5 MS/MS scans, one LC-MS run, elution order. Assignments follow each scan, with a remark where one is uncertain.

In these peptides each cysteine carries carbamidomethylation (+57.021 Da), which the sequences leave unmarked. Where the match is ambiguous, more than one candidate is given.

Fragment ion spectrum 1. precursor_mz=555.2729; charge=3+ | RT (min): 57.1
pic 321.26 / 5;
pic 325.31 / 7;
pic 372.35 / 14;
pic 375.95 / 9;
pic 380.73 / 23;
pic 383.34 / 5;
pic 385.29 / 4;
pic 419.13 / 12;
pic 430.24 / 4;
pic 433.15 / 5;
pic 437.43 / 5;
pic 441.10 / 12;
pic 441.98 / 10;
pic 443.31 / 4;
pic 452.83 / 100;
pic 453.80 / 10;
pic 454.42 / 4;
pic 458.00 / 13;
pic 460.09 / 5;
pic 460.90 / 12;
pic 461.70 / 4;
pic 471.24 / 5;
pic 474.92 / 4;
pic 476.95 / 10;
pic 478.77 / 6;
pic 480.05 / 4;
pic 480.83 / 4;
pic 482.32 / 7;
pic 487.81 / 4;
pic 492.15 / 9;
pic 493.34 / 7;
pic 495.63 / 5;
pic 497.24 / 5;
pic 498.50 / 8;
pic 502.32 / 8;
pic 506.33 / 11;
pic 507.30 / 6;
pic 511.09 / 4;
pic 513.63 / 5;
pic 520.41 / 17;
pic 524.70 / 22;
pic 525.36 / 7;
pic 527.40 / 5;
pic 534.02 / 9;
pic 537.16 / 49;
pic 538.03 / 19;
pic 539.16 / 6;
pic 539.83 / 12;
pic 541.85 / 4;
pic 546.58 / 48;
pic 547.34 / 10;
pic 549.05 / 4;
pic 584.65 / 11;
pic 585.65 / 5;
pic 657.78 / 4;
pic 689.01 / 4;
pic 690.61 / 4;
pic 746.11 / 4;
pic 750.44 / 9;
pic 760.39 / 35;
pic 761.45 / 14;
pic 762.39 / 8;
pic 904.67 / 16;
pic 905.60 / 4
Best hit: GHHGDQGAPGPVGPAGPR
Confidence in the match: 0.45
Also possible: something else [0.55]
Fragment matches:
pic 321.26 / 5 "unassigned";
pic 325.31 / 7 "unassigned";
pic 372.35 / 14 "unassigned";
pic 375.95 / 9 "y8²⁺";
pic 380.73 / 23 "b8²⁺";
pic 383.34 / 5 "unassigned";
pic 385.29 / 4 "unassigned";
pic 419.13 / 12 "unassigned";
pic 430.24 / 4 "unassigned";
pic 433.15 / 5 "unassigned";
pic 437.43 / 5 "unassigned";
pic 441.10 / 12 "unassigned";
pic 441.98 / 10 "unassigned";
pic 443.31 / 4 "unassigned";
pic 452.83 / 100 "y10²⁺";
pic 453.80 / 10 "unassigned";
pic 454.42 / 4 "unassigned";
pic 458.00 / 13 "b10²⁺";
pic 460.09 / 5 "unassigned";
pic 460.90 / 12 "unassigned";
pic 461.70 / 4 "unassigned";
pic 471.24 / 5 "unassigned";
pic 474.92 / 4 "unassigned";
pic 476.95 / 10 "unassigned";
pic 478.77 / 6 "unassigned";
pic 480.05 / 4 "unassigned";
pic 480.83 / 4 "unassigned";
pic 482.32 / 7 "unassigned";
pic 487.81 / 4 "unassigned";
pic 492.15 / 9 "unassigned";
pic 493.34 / 7 "unassigned";
pic 495.63 / 5 "unassigned";
pic 497.24 / 5 "unassigned";
pic 498.50 / 8 "unassigned";
pic 502.32 / 8 "unassigned";
pic 506.33 / 11 "b11²⁺";
pic 507.30 / 6 "unassigned";
pic 511.09 / 4 "unassigned";
pic 513.63 / 5 "unassigned";
pic 520.41 / 17 "unassigned";
pic 524.70 / 22 "unassigned";
pic 525.36 / 7 "unassigned";
pic 527.40 / 5 "unassigned";
pic 534.02 / 9 "unassigned";
pic 537.16 / 49 "unassigned";
pic 538.03 / 19 "unassigned";
pic 539.16 / 6 "unassigned";
pic 539.83 / 12 "unassigned";
pic 541.85 / 4 "unassigned";
pic 546.58 / 48 "unassigned";
pic 547.34 / 10 "unassigned";
pic 549.05 / 4 "unassigned";
pic 584.65 / 11 "b13²⁺";
pic 585.65 / 5 "unassigned";
pic 657.78 / 4 "unassigned";
pic 689.01 / 4 "unassigned";
pic 690.61 / 4 "unassigned";
pic 746.11 / 4 "unassigned";
pic 750.44 / 9 "y8";
pic 760.39 / 35 "b8";
pic 761.45 / 14 "b8 iso1";
pic 762.39 / 8 "unassigned";
pic 904.67 / 16 "y10";
pic 905.60 / 4 "y10 iso1"

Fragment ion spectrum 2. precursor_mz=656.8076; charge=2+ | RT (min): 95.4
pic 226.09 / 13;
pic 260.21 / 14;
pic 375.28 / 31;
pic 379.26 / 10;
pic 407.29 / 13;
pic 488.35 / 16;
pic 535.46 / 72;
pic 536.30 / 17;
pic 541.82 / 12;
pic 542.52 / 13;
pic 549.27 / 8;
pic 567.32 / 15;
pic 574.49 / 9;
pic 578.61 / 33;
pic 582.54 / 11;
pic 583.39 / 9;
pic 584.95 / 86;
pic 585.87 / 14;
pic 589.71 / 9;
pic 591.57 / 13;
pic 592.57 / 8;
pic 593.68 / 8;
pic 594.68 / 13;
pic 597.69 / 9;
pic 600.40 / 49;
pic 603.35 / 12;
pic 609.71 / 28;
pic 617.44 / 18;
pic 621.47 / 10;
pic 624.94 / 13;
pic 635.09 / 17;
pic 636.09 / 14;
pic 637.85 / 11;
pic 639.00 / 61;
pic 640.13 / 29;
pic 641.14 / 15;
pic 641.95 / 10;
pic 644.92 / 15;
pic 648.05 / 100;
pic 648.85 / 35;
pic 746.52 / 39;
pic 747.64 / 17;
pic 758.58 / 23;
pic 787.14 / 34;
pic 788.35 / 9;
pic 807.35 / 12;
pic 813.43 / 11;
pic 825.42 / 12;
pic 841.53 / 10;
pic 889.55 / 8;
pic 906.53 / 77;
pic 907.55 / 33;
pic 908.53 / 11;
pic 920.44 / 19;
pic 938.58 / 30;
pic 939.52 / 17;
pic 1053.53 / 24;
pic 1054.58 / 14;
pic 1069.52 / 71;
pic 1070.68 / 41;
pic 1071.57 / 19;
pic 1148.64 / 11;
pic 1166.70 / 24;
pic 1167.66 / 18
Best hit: GSVYCEEIDIK
Confidence in the match: 0.99
Fragment matches:
pic 226.09 / 13 "unassigned";
pic 260.21 / 14 "y2";
pic 375.28 / 31 "y3";
pic 379.26 / 10 "a4";
pic 407.29 / 13 "b4";
pic 488.35 / 16 "y4";
pic 535.46 / 72 "y8²⁺";
pic 536.30 / 17 "unassigned";
pic 541.82 / 12 "unassigned";
pic 542.52 / 13 "unassigned";
pic 549.27 / 8 "b5-H2O";
pic 567.32 / 15 "b5";
pic 574.49 / 9 "unassigned";
pic 578.61 / 33 "unassigned";
pic 582.54 / 11 "unassigned";
pic 583.39 / 9 "unassigned";
pic 584.95 / 86 "y9²⁺";
pic 585.87 / 14 "unassigned";
pic 589.71 / 9 "unassigned";
pic 591.57 / 13 "unassigned";
pic 592.57 / 8 "unassigned";
pic 593.68 / 8 "unassigned";
pic 594.68 / 13 "unassigned";
pic 597.69 / 9 "unassigned";
pic 600.40 / 49 "y5-NH3";
pic 603.35 / 12 "unassigned";
pic 609.71 / 28 "unassigned";
pic 617.44 / 18 "y5";
pic 621.47 / 10 "unassigned";
pic 624.94 / 13 "unassigned";
pic 635.09 / 17 "unassigned";
pic 636.09 / 14 "unassigned";
pic 637.85 / 11 "unassigned";
pic 639.00 / 61 "unassigned";
pic 640.13 / 29 "unassigned";
pic 641.14 / 15 "unassigned";
pic 641.95 / 10 "unassigned";
pic 644.92 / 15 "unassigned";
pic 648.05 / 100 "parent-H2O²⁺";
pic 648.85 / 35 "unassigned";
pic 746.52 / 39 "y6";
pic 747.64 / 17 "y6 iso1";
pic 758.58 / 23 "unassigned";
pic 787.14 / 34 "unassigned";
pic 788.35 / 9 "unassigned";
pic 807.35 / 12 "b7-H2O";
pic 813.43 / 11 "unassigned";
pic 825.42 / 12 "b7";
pic 841.53 / 10 "unassigned";
pic 889.55 / 8 "unassigned";
pic 906.53 / 77 "y7";
pic 907.55 / 33 "y7 iso1";
pic 908.53 / 11 "unassigned";
pic 920.44 / 19 "b8-H2O";
pic 938.58 / 30 "b8";
pic 939.52 / 17 "b8 iso1";
pic 1053.53 / 24 "b9";
pic 1054.58 / 14 "b9 iso1";
pic 1069.52 / 71 "y8";
pic 1070.68 / 41 "y8 iso1";
pic 1071.57 / 19 "unassigned";
pic 1148.64 / 11 "b10-H2O";
pic 1166.70 / 24 "b10";
pic 1167.66 / 18 "b10 iso1"

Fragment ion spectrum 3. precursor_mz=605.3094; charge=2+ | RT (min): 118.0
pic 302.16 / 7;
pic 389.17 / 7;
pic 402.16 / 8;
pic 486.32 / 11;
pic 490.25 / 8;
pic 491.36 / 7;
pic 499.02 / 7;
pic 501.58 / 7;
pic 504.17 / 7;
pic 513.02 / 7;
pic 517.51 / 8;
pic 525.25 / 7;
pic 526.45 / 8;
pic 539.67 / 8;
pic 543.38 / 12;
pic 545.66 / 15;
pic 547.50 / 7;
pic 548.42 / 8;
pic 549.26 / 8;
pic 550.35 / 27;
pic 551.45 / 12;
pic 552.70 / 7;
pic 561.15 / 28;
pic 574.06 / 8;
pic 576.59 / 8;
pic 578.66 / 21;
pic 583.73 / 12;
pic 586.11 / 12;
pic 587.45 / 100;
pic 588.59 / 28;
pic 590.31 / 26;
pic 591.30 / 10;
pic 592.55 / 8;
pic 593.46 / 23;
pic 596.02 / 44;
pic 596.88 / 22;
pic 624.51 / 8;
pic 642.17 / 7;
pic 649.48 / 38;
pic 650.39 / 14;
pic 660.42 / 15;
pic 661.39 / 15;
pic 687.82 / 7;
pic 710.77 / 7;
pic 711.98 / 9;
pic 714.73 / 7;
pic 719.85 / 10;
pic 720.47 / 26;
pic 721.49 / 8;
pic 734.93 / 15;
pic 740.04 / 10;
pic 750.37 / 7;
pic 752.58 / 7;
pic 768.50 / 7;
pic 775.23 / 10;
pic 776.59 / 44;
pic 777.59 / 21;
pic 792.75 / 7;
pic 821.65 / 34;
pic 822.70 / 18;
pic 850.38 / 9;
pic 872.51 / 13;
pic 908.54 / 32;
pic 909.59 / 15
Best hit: SDVSTAVDLFR
Confidence in the match: 0.99
Fragment matches:
pic 302.16 / 7 "b3";
pic 389.17 / 7 "b4";
pic 402.16 / 8 "unassigned";
pic 486.32 / 11 "unassigned";
pic 490.25 / 8 "b5";
pic 491.36 / 7 "unassigned";
pic 499.02 / 7 "unassigned";
pic 501.58 / 7 "unassigned";
pic 504.17 / 7 "unassigned";
pic 513.02 / 7 "unassigned";
pic 517.51 / 8 "unassigned";
pic 525.25 / 7 "unassigned";
pic 526.45 / 8 "unassigned";
pic 539.67 / 8 "unassigned";
pic 543.38 / 12 "b6-H2O";
pic 545.66 / 15 "unassigned";
pic 547.50 / 7 "unassigned";
pic 548.42 / 8 "unassigned";
pic 549.26 / 8 "unassigned";
pic 550.35 / 27 "y4";
pic 551.45 / 12 "y4 iso1";
pic 552.70 / 7 "unassigned";
pic 561.15 / 28 "unassigned";
pic 574.06 / 8 "unassigned";
pic 576.59 / 8 "unassigned";
pic 578.66 / 21 "unassigned";
pic 583.73 / 12 "unassigned";
pic 586.11 / 12 "unassigned";
pic 587.45 / 100 "unassigned";
pic 588.59 / 28 "unassigned";
pic 590.31 / 26 "unassigned";
pic 591.30 / 10 "unassigned";
pic 592.55 / 8 "unassigned";
pic 593.46 / 23 "unassigned";
pic 596.02 / 44 "parent-H2O²⁺";
pic 596.88 / 22 "unassigned";
pic 624.51 / 8 "unassigned";
pic 642.17 / 7 "unassigned";
pic 649.48 / 38 "y5";
pic 650.39 / 14 "y5 iso1";
pic 660.42 / 15 "b7";
pic 661.39 / 15 "unassigned";
pic 687.82 / 7 "unassigned";
pic 710.77 / 7 "unassigned";
pic 711.98 / 9 "unassigned";
pic 714.73 / 7 "unassigned";
pic 719.85 / 10 "unassigned";
pic 720.47 / 26 "y6";
pic 721.49 / 8 "y6 iso1";
pic 734.93 / 15 "unassigned";
pic 740.04 / 10 "unassigned";
pic 750.37 / 7 "unassigned";
pic 752.58 / 7 "unassigned";
pic 768.50 / 7 "unassigned";
pic 775.23 / 10 "unassigned";
pic 776.59 / 44 "unassigned";
pic 777.59 / 21 "unassigned";
pic 792.75 / 7 "unassigned";
pic 821.65 / 34 "y7";
pic 822.70 / 18 "y7 iso1";
pic 850.38 / 9 "unassigned";
pic 872.51 / 13 "unassigned";
pic 908.54 / 32 "y8";
pic 909.59 / 15 "y8 iso1"

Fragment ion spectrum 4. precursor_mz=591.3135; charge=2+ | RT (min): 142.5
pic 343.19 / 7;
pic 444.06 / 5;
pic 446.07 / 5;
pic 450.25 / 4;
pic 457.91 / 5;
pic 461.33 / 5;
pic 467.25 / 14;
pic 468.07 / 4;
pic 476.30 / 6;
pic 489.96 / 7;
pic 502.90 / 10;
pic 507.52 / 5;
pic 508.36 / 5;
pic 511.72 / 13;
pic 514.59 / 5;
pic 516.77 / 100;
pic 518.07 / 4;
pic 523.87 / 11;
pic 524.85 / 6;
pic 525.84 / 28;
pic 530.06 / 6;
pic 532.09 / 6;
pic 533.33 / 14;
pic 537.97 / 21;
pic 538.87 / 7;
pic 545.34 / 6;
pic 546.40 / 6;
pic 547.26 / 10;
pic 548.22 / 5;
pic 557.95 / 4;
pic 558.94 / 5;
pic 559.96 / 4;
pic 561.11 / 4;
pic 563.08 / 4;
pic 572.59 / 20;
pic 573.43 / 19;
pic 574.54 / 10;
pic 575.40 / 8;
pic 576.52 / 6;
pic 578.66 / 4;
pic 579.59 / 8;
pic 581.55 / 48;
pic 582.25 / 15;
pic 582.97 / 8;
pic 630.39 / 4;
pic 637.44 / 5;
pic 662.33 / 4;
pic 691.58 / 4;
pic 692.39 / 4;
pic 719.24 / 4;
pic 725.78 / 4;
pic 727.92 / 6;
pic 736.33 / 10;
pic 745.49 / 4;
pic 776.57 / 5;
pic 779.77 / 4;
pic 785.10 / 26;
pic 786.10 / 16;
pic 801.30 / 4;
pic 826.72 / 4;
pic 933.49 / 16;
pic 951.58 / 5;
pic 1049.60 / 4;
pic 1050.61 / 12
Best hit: APASYFVQSVL
Confidence in the match: 0.80
Also possible: something else [0.20]
Fragment matches:
pic 343.19 / 7 "unassigned";
pic 444.06 / 5 "unassigned";
pic 446.07 / 5 "unassigned";
pic 450.25 / 4 "unassigned";
pic 457.91 / 5 "unassigned";
pic 461.33 / 5 "unassigned";
pic 467.25 / 14 "unassigned";
pic 468.07 / 4 "unassigned";
pic 476.30 / 6 "unassigned";
pic 489.96 / 7 "unassigned";
pic 502.90 / 10 "unassigned";
pic 507.52 / 5 "unassigned";
pic 508.36 / 5 "unassigned";
pic 511.72 / 13 "unassigned";
pic 514.59 / 5 "unassigned";
pic 516.77 / 100 "unassigned";
pic 518.07 / 4 "unassigned";
pic 523.87 / 11 "unassigned";
pic 524.85 / 6 "unassigned";
pic 525.84 / 28 "unassigned";
pic 530.06 / 6 "unassigned";
pic 532.09 / 6 "unassigned";
pic 533.33 / 14 "unassigned";
pic 537.97 / 21 "unassigned";
pic 538.87 / 7 "unassigned";
pic 545.34 / 6 "y5";
pic 546.40 / 6 "unassigned";
pic 547.26 / 10 "unassigned";
pic 548.22 / 5 "unassigned";
pic 557.95 / 4 "unassigned";
pic 558.94 / 5 "unassigned";
pic 559.96 / 4 "unassigned";
pic 561.11 / 4 "unassigned";
pic 563.08 / 4 "unassigned";
pic 572.59 / 20 "unassigned";
pic 573.43 / 19 "unassigned";
pic 574.54 / 10 "unassigned";
pic 575.40 / 8 "unassigned";
pic 576.52 / 6 "unassigned";
pic 578.66 / 4 "unassigned";
pic 579.59 / 8 "unassigned";
pic 581.55 / 48 "unassigned";
pic 582.25 / 15 "parent-H2O²⁺";
pic 582.97 / 8 "unassigned";
pic 630.39 / 4 "unassigned";
pic 637.44 / 5 "b6";
pic 662.33 / 4 "unassigned";
pic 691.58 / 4 "unassigned";
pic 692.39 / 4 "y6";
pic 719.24 / 4 "unassigned";
pic 725.78 / 4 "unassigned";
pic 727.92 / 6 "unassigned";
pic 736.33 / 10 "b7";
pic 745.49 / 4 "unassigned";
pic 776.57 / 5 "unassigned";
pic 779.77 / 4 "unassigned";
pic 785.10 / 26 "unassigned";
pic 786.10 / 16 "unassigned";
pic 801.30 / 4 "unassigned";
pic 826.72 / 4 "unassigned";
pic 933.49 / 16 "b9-H2O";
pic 951.58 / 5 "b9";
pic 1049.60 / 4 "unassigned";
pic 1050.61 / 12 "b10"

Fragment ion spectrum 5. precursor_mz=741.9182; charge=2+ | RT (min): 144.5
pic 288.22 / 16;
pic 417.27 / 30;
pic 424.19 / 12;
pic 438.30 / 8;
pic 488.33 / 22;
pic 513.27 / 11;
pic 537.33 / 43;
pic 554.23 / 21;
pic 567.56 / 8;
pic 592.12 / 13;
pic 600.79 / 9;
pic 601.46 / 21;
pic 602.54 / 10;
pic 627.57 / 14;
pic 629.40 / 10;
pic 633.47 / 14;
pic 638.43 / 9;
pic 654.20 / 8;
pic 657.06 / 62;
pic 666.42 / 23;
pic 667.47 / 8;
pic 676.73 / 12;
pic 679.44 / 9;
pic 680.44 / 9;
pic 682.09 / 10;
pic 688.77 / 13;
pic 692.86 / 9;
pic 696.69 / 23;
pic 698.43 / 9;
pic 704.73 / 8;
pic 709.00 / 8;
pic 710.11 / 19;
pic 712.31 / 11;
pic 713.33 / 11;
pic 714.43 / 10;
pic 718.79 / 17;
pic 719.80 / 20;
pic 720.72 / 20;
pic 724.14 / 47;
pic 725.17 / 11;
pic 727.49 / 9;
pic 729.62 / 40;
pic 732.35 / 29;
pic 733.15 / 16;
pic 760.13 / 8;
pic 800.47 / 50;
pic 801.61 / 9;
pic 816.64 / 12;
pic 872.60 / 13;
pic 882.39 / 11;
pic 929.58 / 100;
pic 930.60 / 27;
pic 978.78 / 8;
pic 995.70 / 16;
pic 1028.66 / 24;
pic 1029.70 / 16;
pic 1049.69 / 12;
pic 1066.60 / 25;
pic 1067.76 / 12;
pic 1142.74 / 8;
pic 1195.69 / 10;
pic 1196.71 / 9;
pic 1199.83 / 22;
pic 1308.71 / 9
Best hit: GLIGNVEAQLAEIR
Confidence in the match: 0.99
Fragment matches:
pic 288.22 / 16 "y2";
pic 417.27 / 30 "y3";
pic 424.19 / 12 "unassigned";
pic 438.30 / 8 "b5-NH3";
pic 488.33 / 22 "y4";
pic 513.27 / 11 "unassigned";
pic 537.33 / 43 "b6-NH3";
pic 554.23 / 21 "unassigned";
pic 567.56 / 8 "unassigned";
pic 592.12 / 13 "unassigned";
pic 600.79 / 9 "unassigned";
pic 601.46 / 21 "y5";
pic 602.54 / 10 "y5 iso1";
pic 627.57 / 14 "unassigned";
pic 629.40 / 10 "unassigned";
pic 633.47 / 14 "unassigned";
pic 638.43 / 9 "unassigned";
pic 654.20 / 8 "unassigned";
pic 657.06 / 62 "y12²⁺";
pic 666.42 / 23 "b7-NH3";
pic 667.47 / 8 "b7-NH3 iso1";
pic 676.73 / 12 "unassigned";
pic 679.44 / 9 "unassigned";
pic 680.44 / 9 "unassigned";
pic 682.09 / 10 "unassigned";
pic 688.77 / 13 "unassigned";
pic 692.86 / 9 "unassigned";
pic 696.69 / 23 "unassigned";
pic 698.43 / 9 "unassigned";
pic 704.73 / 8 "unassigned";
pic 709.00 / 8 "unassigned";
pic 710.11 / 19 "unassigned";
pic 712.31 / 11 "unassigned";
pic 713.33 / 11 "unassigned";
pic 714.43 / 10 "unassigned";
pic 718.79 / 17 "unassigned";
pic 719.80 / 20 "unassigned";
pic 720.72 / 20 "unassigned";
pic 724.14 / 47 "unassigned";
pic 725.17 / 11 "unassigned";
pic 727.49 / 9 "unassigned";
pic 729.62 / 40 "y6";
pic 732.35 / 29 "unassigned";
pic 733.15 / 16 "unassigned";
pic 760.13 / 8 "unassigned";
pic 800.47 / 50 "y7";
pic 801.61 / 9 "y7 iso1";
pic 816.64 / 12 "unassigned";
pic 872.60 / 13 "unassigned";
pic 882.39 / 11 "b9";
pic 929.58 / 100 "y8";
pic 930.60 / 27 "y8 iso1";
pic 978.78 / 8 "unassigned";
pic 995.70 / 16 "b10";
pic 1028.66 / 24 "y9";
pic 1029.70 / 16 "y9 iso1";
pic 1049.69 / 12 "b11-NH3";
pic 1066.60 / 25 "b11";
pic 1067.76 / 12 "b11 iso1";
pic 1142.74 / 8 "y10";
pic 1195.69 / 10 "b12";
pic 1196.71 / 9 "b12 iso1";
pic 1199.83 / 22 "y11";
pic 1308.71 / 9 "b13"

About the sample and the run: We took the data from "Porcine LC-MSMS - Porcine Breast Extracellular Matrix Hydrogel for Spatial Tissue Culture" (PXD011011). Source species: Sus scrofa domesticus. Proteomic characterisation of the extracellular matrix extracted from decellularised porcine breast fatty tissue, used to make hydrogels and porous scaffolds for spatial culture of human breast cells. Decellularisation with detergents (conventional method versus a modified method) was followed by protein extraction with a urea/thiourea gradient and LC-MS/MS identification. Experimental condition: material: decellularized breast fatty tissue extracellular matrix. Peptides were produced with trypsin as the protease. The data come from LTQ Orbitrap Elite. MS2 resolution: low (0.5 m/z tolerance).